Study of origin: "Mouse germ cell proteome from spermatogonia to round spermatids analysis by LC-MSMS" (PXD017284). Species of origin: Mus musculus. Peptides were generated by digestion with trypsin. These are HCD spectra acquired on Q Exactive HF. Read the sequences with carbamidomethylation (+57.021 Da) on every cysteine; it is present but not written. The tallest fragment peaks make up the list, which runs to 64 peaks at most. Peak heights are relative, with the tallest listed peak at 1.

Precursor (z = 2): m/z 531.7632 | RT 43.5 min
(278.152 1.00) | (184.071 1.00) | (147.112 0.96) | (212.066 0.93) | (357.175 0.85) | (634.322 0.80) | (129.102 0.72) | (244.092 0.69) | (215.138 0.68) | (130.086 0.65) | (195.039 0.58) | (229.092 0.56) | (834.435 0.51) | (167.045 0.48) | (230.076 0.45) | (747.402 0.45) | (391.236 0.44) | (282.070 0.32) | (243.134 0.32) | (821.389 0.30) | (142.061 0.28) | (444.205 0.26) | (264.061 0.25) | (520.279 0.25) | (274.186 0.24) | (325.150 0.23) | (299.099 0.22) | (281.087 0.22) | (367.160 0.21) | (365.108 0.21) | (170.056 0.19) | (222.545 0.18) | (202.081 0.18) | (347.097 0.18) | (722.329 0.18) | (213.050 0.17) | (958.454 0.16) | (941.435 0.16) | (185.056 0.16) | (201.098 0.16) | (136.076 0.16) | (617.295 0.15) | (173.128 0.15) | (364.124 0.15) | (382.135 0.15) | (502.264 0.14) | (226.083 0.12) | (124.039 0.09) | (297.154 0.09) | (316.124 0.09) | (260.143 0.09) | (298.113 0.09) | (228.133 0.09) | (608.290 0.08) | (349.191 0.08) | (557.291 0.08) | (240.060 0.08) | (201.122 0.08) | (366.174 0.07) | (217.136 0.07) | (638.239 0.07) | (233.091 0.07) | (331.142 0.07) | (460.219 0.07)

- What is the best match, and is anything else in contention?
  1. NNSLNELMK, 0.99

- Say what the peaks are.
  129.102 [y1-H2O], 130.086 [y1-NH3], 147.112 [y1], 201.098 [a2], 212.066 [b2-NH3], 229.092 [b2], 260.143 [y2-H2O], 278.152 [y2], 298.113 [b3-H2O], 299.099 [b3-NH3], 316.124 [b3], 357.175 [int(LNE)], 391.236 [y3], 444.205 [int(SLNE)], 502.264 [y4-H2O], 520.279 [y4], 617.295 [y5-NH3], 634.322 [y5], 747.402 [y6], 834.435 [y7]

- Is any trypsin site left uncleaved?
  It has none.